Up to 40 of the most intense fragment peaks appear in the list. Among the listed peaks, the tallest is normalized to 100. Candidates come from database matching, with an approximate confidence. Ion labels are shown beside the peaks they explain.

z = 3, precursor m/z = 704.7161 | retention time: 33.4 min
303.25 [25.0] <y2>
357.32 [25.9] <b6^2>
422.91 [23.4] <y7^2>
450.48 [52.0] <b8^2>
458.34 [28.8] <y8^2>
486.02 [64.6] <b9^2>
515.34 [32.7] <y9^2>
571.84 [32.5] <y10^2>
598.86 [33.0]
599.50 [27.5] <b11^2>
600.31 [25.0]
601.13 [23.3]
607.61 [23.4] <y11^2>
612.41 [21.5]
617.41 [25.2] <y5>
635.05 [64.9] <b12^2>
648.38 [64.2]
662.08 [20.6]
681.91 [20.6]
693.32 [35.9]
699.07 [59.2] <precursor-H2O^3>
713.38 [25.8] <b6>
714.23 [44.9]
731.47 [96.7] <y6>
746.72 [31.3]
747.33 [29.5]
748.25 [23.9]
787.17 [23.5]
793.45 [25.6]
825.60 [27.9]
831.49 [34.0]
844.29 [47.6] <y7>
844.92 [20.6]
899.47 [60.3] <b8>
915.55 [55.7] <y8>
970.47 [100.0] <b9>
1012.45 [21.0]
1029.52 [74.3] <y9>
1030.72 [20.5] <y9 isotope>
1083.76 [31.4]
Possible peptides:
- VRMNVLADALNAINNAEKR (confidence 0.99)
Mods: none | Chemical formula: C88H154N30O28S | Theoretical neutral mass: 2111.1270 Da | Bonds covered: 9 of 18 | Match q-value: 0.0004 | Order not fixed by the main ion series: V1-L6, A7-D8, N15-E17, K18-R19

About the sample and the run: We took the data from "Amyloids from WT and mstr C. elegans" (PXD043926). Organism(s): Caenorhabditis elegans. Sample details: strain: N2; genotype: wild type; material: whole worms; time: young adult; extract: amyloid enrichment (water-recovered, NaCl-precipitated insoluble fraction). Digestion: trypsin. Fragment spectra were generated by HCD and measured on Orbitrap Fusion Lumos. Fragment m/z values are accurate only to about 0.5.